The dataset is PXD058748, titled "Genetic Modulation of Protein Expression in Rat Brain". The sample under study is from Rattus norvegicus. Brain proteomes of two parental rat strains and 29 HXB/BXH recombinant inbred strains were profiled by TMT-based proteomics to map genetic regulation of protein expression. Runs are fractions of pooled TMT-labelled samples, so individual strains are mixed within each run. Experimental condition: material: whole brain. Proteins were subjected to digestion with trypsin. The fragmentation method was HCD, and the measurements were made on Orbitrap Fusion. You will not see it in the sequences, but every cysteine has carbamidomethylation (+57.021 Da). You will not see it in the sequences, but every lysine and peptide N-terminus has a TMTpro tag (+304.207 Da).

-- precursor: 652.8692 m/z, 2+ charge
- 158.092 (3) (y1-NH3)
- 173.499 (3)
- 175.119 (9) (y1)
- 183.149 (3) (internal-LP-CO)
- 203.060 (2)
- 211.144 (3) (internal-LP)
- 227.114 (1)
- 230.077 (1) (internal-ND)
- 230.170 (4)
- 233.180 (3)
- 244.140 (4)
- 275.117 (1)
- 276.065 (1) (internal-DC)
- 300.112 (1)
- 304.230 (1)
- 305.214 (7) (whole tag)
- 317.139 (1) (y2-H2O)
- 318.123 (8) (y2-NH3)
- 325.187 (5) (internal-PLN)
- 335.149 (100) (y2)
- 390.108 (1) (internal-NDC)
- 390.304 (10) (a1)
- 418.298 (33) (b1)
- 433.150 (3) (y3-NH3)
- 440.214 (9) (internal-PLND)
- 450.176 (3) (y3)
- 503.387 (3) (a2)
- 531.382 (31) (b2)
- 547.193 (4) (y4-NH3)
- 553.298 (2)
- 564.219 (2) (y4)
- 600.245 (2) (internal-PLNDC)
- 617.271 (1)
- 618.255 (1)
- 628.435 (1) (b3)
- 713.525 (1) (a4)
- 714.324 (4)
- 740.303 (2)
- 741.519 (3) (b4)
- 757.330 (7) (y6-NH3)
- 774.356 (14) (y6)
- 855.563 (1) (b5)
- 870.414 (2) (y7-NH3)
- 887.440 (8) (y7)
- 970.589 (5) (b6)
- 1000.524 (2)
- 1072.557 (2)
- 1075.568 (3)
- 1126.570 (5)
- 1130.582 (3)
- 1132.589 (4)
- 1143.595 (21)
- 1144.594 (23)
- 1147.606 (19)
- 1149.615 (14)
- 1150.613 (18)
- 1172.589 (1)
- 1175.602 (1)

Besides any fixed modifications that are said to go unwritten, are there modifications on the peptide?
None to report.

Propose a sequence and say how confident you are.
LLPLNDCR
Reliability: high, 99%

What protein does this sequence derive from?
Cofilin 2, muscle (Predicted), isoform CRA_b (Cfl2, A6HBL2), residues 74 to 81.